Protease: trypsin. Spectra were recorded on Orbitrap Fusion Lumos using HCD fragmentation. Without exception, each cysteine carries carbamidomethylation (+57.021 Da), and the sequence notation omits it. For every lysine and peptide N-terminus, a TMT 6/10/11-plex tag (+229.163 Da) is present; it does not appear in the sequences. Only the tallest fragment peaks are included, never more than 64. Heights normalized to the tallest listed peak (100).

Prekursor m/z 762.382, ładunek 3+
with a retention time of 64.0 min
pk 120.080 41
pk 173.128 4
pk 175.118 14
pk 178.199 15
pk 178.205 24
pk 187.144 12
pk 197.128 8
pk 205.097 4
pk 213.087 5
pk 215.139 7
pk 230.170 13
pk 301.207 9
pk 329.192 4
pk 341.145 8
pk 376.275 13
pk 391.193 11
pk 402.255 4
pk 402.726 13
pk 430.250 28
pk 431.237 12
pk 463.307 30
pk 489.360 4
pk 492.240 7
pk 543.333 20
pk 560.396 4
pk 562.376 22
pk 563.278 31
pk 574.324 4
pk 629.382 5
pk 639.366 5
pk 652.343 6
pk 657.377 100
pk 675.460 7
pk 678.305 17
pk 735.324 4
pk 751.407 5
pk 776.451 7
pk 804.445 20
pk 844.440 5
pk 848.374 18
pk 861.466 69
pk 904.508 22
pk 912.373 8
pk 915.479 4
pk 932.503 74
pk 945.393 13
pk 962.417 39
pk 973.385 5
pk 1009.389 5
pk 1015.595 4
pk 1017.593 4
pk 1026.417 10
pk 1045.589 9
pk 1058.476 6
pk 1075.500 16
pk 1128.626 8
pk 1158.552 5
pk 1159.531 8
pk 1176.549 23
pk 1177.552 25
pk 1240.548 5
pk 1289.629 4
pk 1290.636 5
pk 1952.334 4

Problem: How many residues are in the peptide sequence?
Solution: The peptide has 19 residues.

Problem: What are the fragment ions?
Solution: y1 +R 175.118, y3 +SE 391.193, y4 +T 492.240, y5 +A 563.278, y6 +D 678.305, y8 +SM[Oxidation] 912.373, y9 +N 1026.417, y11 +TL 1240.548, b1 +A 301.207, b2 +E 430.250, b3 +L 543.333, b4 +N 657.377, b5 +F 804.445, b6 +G 861.466, b7 +A 932.503, b8 +I 1045.589, y8-CH4SO 848.374, y9-CH4SO 962.417, y9-NH3 1009.389, y10-CH4SO 1075.500, y11-CH4SO 1176.549, y12-CH4SO 1289.629, b4-H2O 639.366, b6-NH3 844.440, b7-NH3 915.479, b9-H2O 1128.626, a2 402.255, a4 629.382, a5 776.451, a7 904.508, a8 1017.593, int IT-CO 187.144, int IT-H2O 197.128, int FG 205.097, int IT 215.139, imm. F 120.080, intact tag 230.170, y11-CH4SO 13C 1177.552, y12-CH4SO 13C 1290.636

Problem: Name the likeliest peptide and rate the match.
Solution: AELNFGAITLNSM[Oxidation]DATSER
Chance of being right: 99%